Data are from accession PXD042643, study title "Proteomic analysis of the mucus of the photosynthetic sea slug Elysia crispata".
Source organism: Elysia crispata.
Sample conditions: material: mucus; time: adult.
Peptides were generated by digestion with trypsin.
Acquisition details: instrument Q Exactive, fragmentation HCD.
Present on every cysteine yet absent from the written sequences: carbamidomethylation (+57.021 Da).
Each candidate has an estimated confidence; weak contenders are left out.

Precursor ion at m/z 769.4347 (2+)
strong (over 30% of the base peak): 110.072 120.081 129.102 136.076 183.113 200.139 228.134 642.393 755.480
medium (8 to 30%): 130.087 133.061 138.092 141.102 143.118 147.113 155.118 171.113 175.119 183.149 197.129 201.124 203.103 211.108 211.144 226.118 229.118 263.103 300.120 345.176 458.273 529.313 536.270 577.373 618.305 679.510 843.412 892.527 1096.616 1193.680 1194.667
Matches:
  GSVTPTFATVALFVK - 60%
  something else - 40%
Annotation: 120.081 [immonium F], 129.102 [y1-H2O], 130.087 [y1-NH3], 147.113 [y1], 226.118 [b3-H2O], 345.176 [b4], 577.373 [y5], 1193.680 [y11]